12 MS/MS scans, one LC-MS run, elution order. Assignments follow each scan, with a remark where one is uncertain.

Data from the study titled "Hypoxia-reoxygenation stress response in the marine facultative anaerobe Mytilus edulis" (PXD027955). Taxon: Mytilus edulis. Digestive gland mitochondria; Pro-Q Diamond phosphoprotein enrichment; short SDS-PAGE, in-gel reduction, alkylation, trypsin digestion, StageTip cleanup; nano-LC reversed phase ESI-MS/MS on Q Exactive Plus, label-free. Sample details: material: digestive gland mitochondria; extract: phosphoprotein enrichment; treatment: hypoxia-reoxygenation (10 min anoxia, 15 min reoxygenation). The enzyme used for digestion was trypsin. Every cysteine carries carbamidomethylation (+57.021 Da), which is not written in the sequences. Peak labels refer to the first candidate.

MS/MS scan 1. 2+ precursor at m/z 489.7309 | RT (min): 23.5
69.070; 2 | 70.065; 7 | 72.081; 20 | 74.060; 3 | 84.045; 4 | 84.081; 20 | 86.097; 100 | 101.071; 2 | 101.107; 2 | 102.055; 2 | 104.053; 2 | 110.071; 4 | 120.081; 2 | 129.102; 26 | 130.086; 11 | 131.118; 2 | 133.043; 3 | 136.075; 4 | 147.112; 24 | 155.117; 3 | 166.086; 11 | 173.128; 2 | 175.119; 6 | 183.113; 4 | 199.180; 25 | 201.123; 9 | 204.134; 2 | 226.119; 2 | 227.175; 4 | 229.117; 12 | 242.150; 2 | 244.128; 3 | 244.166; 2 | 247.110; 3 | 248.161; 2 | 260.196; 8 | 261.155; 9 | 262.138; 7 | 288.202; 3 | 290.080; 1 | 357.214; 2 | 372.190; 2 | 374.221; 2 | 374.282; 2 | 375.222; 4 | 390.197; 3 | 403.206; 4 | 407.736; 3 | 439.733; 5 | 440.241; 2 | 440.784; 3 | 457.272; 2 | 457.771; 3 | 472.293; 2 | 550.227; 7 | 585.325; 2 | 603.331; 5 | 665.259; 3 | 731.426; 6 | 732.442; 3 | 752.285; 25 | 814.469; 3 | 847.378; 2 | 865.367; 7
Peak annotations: 147.112 = y1 +K, 204.134 = y2 +G, 261.155 = y3 +G, 390.197 = y4 +E, 550.227 = y5 +C, 665.259 = y6 +D, 752.285 = y7 +S, 865.367 = y8 +L, 227.175 = b2 +IL, 129.102 = y1-H2O, 130.086 = y1-NH3, 244.128 = y3-NH3, 372.190 = y4-H2O, 199.180 = a2, 173.128 = LS-CO internal, 183.113 = LS-H2O internal, 201.123 = LS internal, 290.080 = CE internal, 84.045 = imm. E-H2O, 84.081 = imm. K-NH3, 86.097 = imm. L/I, 101.107 = imm. K, 102.055 = imm. E, 133.043 = imm. C(cam)
Sequence: ILSDCEGGK - near certain
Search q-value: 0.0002
Order taken from the database: none

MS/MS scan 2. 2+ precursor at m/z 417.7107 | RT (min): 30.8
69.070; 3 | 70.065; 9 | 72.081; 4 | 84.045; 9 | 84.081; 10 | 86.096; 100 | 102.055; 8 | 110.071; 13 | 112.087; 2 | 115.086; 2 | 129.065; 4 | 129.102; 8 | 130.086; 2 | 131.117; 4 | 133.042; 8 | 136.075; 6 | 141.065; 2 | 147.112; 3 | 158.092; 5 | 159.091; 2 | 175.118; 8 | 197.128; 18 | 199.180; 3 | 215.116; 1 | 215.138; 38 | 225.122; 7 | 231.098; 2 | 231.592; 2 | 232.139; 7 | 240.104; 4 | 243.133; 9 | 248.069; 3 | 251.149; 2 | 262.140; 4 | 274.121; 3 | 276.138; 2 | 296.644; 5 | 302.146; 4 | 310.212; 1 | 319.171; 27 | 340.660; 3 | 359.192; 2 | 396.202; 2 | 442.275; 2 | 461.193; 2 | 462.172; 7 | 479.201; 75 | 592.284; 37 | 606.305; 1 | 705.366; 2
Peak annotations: 175.118 = y1 +R, 232.139 = y2 +G, 319.171 = y3 +S, 479.201 = y4 +C, 240.104 = y4^2, 592.284 = y5 +I, 296.644 = y5^2, 705.366 = y6 +L, 243.133 = b2 +EL, 158.092 = y1-NH3, 215.116 = y2-NH3, 302.146 = y3-NH3, 461.193 = y4-H2O, 462.172 = y4-NH3, 231.098 = y4-H2O^2, 231.592 = y4-NH3^2, 225.122 = b2-H2O, 102.055 = a1, 215.138 = a2, 248.069 = CS internal, 274.121 = IC internal, 84.045 = imm. E-H2O, 86.096 = imm. L/I, 112.087 = imm. R-NH3, 133.042 = imm. C(cam)
Sequence: ELICSGR - near certain
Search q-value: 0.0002
Order taken from the database: none

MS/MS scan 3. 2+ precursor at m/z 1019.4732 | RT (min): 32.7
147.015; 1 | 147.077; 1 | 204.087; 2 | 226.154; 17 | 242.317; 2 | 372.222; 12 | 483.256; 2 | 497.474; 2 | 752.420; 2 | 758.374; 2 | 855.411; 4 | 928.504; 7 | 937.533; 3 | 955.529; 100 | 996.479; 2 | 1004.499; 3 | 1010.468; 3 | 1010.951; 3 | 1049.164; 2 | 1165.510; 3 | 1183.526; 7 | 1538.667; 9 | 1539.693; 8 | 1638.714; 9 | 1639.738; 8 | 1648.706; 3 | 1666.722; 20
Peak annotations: 147.077 = y1 +Q, 372.222 = y3 +PK, 758.374 = y6 +EEQ, 1183.526 = b11, 1538.667 = b14 +PEE, 1666.722 = b15 +Q, 483.256 = y4-NH3, 1165.510 = b11-H2O, 1648.706 = b15-H2O, 1010.468 = p-H2O^2, 1010.951 = p-NH3^2
Sequence: EVEEGGERPAEPEEQPKQ - very likely
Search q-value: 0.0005
Order taken from the database: E1-E11, P16-K17

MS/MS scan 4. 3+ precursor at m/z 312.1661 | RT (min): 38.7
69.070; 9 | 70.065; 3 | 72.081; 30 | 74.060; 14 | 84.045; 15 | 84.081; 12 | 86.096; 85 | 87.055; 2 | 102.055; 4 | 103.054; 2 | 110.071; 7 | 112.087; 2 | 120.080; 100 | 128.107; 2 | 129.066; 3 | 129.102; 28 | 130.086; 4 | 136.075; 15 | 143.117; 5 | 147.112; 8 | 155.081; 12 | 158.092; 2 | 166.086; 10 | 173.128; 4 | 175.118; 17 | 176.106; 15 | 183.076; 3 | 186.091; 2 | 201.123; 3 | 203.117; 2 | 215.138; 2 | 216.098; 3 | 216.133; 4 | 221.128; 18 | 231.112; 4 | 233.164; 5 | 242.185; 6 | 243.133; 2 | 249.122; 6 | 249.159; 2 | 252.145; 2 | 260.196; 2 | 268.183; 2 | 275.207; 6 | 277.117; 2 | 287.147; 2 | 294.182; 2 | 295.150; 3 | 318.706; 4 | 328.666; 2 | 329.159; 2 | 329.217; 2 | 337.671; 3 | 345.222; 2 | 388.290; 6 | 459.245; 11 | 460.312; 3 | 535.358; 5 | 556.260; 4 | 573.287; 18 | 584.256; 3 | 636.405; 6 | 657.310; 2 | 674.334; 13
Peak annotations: 147.112 = y1 +K, 74.060 = y1^2, 573.287 = b5, 287.147 = b5^2, 674.334 = b6 +T, 337.671 = b6^2, 129.102 = y1-H2O, 130.086 = y1-NH3, 556.260 = b5-NH3, 657.310 = b6-NH3, 328.666 = b6-H2O^2, 329.159 = b6-NH3^2, 84.081 = imm. K-NH3, 86.096 = imm. L/I, 87.055 = imm. N
Sequence: KTDIDTNK - long shot / KSDTENIK - long shot
The evidence is split between these peptides.

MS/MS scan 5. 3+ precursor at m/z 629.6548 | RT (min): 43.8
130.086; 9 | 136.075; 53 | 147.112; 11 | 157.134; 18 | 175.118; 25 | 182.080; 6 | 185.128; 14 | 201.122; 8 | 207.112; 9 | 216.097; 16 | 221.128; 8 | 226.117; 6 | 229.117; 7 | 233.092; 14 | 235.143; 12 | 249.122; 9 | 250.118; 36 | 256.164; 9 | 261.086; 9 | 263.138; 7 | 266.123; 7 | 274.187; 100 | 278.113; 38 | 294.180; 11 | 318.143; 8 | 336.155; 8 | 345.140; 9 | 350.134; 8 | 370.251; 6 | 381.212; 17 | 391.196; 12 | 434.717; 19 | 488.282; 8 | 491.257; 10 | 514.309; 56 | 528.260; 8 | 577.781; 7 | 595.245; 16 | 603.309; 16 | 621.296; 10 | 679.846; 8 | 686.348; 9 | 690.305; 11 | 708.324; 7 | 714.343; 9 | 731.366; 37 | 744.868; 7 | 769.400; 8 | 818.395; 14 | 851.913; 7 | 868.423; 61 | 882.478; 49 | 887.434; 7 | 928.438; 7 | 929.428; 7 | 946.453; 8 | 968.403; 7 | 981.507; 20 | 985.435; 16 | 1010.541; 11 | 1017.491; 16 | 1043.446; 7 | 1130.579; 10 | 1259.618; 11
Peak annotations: 147.112 = y1 +K, 690.305 = y6, 818.395 = y7 +K, 946.453 = y8 +Q, 1017.491 = y9 +A, 1130.579 = y10 +L, 1259.618 = y11 +E, 679.846 = y12^2 +V, 851.913 = y15^2 +SQE, 887.434 = y16^2 +A, 185.128 = b2 +LA, 130.086 = y1-NH3, 928.438 = y8-H2O, 929.428 = y8-NH3, 157.134 = a2
Sequence: LASQEVELAQKNEDANK - near certain
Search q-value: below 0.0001
Order taken from the database: S3-E5, N12-N16

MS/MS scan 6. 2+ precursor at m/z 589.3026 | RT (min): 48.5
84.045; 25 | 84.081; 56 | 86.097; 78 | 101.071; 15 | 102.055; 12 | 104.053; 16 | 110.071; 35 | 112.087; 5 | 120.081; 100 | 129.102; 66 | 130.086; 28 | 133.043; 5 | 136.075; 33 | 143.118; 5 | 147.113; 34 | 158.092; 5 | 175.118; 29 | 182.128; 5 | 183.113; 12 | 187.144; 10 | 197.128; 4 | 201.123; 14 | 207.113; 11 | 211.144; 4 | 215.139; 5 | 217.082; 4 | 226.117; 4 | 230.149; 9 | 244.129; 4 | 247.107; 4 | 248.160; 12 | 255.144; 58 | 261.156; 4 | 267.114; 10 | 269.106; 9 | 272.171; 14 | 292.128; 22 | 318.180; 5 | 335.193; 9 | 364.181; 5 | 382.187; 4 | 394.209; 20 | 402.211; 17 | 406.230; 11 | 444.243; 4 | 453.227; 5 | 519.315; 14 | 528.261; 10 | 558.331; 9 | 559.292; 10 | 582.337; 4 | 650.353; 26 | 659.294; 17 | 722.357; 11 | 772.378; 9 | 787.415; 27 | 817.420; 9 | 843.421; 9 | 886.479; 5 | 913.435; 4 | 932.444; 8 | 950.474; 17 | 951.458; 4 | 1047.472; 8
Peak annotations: 147.113 = y1 +K, 248.160 = y2 +T, 335.193 = y3 +S, 406.230 = y4 +A, 519.315 = y5 +I, 650.353 = y6 +M, 787.415 = y7 +H, 394.209 = y7^2, 886.479 = y8 +V, 292.128 = b3 +SGF, 528.261 = b5 +VH, 659.294 = b6 +M, 772.378 = b7 +I, 843.421 = b8 +A, 129.102 = y1-H2O, 130.086 = y1-NH3, 230.149 = y2-H2O, 269.106 = HM internal, 382.187 = HMI internal, 453.227 = HMIA internal, 84.081 = imm. K-NH3, 86.097 = imm. L/I, 104.053 = imm. M, 110.071 = imm. H, 120.081 = imm. F
Sequence: SGFVHMIASTK - near certain
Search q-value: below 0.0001
Order taken from the database: S1-F3

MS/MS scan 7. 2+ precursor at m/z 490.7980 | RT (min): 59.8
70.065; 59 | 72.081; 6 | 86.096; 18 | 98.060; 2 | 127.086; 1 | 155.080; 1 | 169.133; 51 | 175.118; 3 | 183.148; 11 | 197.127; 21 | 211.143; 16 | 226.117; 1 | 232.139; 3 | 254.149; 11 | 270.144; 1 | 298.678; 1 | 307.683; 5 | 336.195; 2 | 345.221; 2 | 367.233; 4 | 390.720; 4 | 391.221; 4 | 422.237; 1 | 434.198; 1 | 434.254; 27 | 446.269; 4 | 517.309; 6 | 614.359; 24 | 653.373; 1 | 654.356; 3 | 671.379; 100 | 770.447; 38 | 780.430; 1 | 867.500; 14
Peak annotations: 175.118 = y1 +R, 232.139 = y2 +G, 345.221 = y3 +L, 446.269 = y4 +T, 517.309 = y5 +A, 614.359 = y6 +P, 307.683 = y6^2, 671.379 = y7 +G, 336.195 = y7^2, 770.447 = y8 +V, 867.500 = y9 +P, 434.254 = y9^2, 211.143 = b2 +IP, 367.233 = b4 +VG, 298.678 = y6-H2O^2, 653.373 = y7-H2O, 654.356 = y7-NH3, 183.148 = a2, 127.086 = GP-CO internal, 155.080 = GP internal, 169.133 = PV-CO internal, 197.127 = PV internal, 226.117 = GPA internal, 254.149 = PVG internal, 270.144 = PAT internal, 422.237 = PVGPA internal, 70.065 = imm. P, 72.081 = imm. V, 86.096 = imm. L/I
Sequence: IPVGPATLGR - near certain
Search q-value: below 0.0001
Order taken from the database: none

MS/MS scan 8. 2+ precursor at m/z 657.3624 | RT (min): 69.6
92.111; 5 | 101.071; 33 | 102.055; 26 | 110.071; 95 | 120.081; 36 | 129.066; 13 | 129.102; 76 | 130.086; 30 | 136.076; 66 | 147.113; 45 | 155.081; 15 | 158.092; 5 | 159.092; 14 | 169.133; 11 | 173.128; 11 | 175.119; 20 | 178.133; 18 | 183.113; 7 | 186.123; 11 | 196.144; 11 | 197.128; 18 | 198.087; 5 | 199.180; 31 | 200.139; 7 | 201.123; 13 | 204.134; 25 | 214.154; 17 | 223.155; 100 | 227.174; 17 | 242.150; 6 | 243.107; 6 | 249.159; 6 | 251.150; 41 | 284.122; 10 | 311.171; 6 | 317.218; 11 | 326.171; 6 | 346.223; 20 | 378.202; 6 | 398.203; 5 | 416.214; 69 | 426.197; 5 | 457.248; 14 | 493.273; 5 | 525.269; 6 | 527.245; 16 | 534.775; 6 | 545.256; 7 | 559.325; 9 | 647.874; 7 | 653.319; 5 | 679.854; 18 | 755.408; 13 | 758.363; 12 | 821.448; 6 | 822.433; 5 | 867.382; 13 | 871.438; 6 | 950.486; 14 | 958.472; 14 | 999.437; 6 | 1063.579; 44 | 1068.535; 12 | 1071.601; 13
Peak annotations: 147.113 = y1 +K, 317.218 = y3 +AV, 559.325 = y5 +NQ, 821.448 = y7 +YV, 950.486 = y8 +E, 1063.579 = y9 +L, 251.150 = b2 +HI, 493.273 = b4 +LE, 755.408 = b6 +YV, 378.202 = b6^2, 1068.535 = b9 +NQA, 534.775 = b9^2, 129.102 = y1-H2O, 130.086 = y1-NH3, 346.223 = b3-H2O, 223.155 = a2, 199.180 = IL-CO internal, 227.174 = IL internal, 243.107 = NQ internal, 101.071 = imm. Q, 102.055 = imm. E, 110.071 = imm. H, 136.076 = imm. Y
Sequence: HILEYVNQAVK - near certain
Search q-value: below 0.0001
Order taken from the database: H1-I2, Y5-V6, N7-Q8

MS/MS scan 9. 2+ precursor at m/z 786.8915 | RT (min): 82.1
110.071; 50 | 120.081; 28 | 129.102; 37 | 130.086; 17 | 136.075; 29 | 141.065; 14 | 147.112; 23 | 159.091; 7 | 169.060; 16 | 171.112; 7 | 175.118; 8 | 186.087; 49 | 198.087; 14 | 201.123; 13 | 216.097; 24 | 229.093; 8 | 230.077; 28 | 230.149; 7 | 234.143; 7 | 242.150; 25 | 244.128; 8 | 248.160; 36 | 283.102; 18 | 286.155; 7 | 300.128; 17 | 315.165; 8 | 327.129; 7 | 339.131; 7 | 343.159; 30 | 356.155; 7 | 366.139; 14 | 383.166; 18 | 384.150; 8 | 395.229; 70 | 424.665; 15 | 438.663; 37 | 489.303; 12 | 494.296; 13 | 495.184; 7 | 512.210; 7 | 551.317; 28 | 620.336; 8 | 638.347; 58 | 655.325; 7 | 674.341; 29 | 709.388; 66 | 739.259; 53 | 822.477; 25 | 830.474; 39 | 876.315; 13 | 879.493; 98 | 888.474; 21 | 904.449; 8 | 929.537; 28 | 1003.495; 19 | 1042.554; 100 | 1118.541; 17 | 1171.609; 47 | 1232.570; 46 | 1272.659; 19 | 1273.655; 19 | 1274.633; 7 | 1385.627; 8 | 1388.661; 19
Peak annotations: 147.112 = y1 +K, 248.160 = y2 +T, 395.229 = y3 +F, 494.296 = y4 +V, 551.317 = y5 +G, 638.347 = y6 +S, 709.388 = y7 +A, 822.477 = y8 +L, 879.493 = y9 +G, 1042.554 = y10 +Y, 1171.609 = y11 +E, 1272.659 = y12 +T, 186.087 = b2 +AN, 300.128 = b3 +N, 129.102 = y1-H2O, 130.086 = y1-NH3, 230.149 = y2-H2O, 620.336 = y6-H2O, 169.060 = b2-NH3, 283.102 = b3-NH3, 383.166 = b4-H2O, 384.150 = b4-NH3, 512.210 = b5-H2O, 171.112 = GL internal, 198.087 = NT-H2O internal, 216.097 = NT internal, 229.093 = NN internal, 242.150 = GLA internal, 244.128 = SGV internal, 315.165 = ASGV internal, 120.081 = imm. F, 136.075 = imm. Y, 1273.655 = y12 M+1
Sequence: ANNTEYGLASGVFTK as its M+1 isotope - very likely
Order taken from the database: A1-N2

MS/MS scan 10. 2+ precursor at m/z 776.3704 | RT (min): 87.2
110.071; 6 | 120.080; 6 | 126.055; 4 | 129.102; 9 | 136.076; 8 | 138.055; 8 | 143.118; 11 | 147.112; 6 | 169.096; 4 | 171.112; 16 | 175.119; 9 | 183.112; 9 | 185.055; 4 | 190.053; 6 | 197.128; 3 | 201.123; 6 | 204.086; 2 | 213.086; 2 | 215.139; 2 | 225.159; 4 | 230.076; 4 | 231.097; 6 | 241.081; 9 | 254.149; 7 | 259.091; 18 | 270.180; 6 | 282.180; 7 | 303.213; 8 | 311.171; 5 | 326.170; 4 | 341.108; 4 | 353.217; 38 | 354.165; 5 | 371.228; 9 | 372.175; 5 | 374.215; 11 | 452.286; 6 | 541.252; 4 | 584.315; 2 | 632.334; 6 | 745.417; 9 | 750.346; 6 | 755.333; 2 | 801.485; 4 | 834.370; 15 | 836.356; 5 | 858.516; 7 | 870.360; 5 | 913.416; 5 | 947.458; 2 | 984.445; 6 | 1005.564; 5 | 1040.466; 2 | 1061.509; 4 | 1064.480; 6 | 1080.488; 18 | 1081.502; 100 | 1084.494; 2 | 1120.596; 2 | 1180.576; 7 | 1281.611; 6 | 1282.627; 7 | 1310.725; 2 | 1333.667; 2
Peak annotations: 175.119 = y1 +R, 303.213 = y2 +K, 632.334 = y5 +VDD, 745.417 = y6 +I, 1005.564 = y8 +FL, 1120.596 = y9 +D, 230.076 = b2 +DN, 120.080 = imm. F
Sequence: DNSDDFLIVDDKR - very likely
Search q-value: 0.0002
Order taken from the database: D1-N2, S3-D4, F6-L7, V9-D11

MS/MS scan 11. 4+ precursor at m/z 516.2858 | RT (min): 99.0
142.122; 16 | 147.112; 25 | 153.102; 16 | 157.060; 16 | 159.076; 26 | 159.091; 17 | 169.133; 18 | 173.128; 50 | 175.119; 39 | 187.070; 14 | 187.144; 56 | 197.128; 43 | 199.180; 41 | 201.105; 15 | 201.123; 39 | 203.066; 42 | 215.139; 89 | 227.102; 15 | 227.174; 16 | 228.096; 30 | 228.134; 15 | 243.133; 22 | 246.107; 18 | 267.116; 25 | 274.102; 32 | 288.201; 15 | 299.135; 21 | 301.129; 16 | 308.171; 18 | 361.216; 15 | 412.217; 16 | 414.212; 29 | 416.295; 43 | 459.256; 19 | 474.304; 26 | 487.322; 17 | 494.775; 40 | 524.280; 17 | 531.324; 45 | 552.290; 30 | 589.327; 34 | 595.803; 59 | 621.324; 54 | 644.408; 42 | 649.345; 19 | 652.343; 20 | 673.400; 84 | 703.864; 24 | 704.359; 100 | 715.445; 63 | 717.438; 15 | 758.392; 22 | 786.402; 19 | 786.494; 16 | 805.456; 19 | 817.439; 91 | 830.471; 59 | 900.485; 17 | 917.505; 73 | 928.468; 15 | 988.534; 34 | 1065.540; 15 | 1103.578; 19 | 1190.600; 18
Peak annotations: 147.112 = y1 +K, 524.280 = y4 +EFT, 621.324 = y5 +P, 758.392 = y6 +H, 1065.540 = y9 +GHL, 703.864 = y12^2 +PML, 227.174 = b2 +IL, 199.180 = a2
Sequence: ILSASALPMLGHLHPEFTK - very likely
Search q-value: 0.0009
Order taken from the database: S3-L7, P8-L10, G11-L13, E16-T18

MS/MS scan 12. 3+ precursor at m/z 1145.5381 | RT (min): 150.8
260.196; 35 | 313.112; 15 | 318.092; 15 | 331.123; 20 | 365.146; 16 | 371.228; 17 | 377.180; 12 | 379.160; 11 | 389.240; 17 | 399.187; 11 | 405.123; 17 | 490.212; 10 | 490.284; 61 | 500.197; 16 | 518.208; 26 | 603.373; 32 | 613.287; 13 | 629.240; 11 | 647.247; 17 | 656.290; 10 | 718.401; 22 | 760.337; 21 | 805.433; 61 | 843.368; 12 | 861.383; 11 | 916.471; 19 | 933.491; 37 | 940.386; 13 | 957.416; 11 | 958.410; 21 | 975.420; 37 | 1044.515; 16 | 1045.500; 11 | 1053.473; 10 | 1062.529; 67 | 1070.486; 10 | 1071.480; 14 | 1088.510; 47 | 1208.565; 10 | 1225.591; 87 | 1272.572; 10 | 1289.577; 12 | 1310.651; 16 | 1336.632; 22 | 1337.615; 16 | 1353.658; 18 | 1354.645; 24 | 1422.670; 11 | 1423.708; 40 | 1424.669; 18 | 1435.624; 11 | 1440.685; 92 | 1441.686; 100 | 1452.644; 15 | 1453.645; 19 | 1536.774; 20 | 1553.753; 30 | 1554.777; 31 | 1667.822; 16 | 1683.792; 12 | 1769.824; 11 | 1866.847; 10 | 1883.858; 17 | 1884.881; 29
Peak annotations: 260.196 = y2 +LK, 389.240 = y3 +E, 490.284 = y4 +T, 603.373 = y5 +I, 718.401 = y6 +D, 805.433 = y7 +S, 933.491 = y8 +Q, 1062.529 = y9 +E, 1225.591 = y10 +Y, 1353.658 = y11 +Q, 1440.685 = y12 +S, 1553.753 = y13 +I, 1769.824 = y15 +SE, 1883.858 = y16 +N, 518.208 = b5, 760.337 = b7 +LE, 861.383 = b8 +T, 975.420 = b9 +N, 1088.510 = b10 +I, 1289.577 = b12 +SN, 1452.644 = b13 +Y, 371.228 = y3-H2O, 916.471 = y8-NH3, 1044.515 = y9-H2O, 1045.500 = y9-NH3, 1208.565 = y10-NH3, 1336.632 = y11-NH3, 1422.670 = y12-H2O, 1866.847 = y16-NH3, 500.197 = b5-H2O, 613.287 = b6-H2O, 843.368 = b8-H2O, 957.416 = b9-H2O, 958.410 = b9-NH3, 1070.486 = b10-H2O, 1071.480 = b10-NH3, 1272.572 = b12-NH3, 1435.624 = b13-NH3, 490.212 = a5, 313.112 = NSE-H2O internal, 318.092 = SDD internal, 331.123 = NSE internal, 365.146 = SNY internal, 377.180 = NYV internal, 379.160 = SQY internal, 405.123 = SSDD internal, 1441.686 = y12 M+1, 1453.645 = b13 M+1
Sequence: ISSDDLETNISNYVNSEISQYEQSDITELK - near certain
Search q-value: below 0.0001
Order taken from the database: I1-D5, L6-E7, S11-N12, S16-E17, L29-K30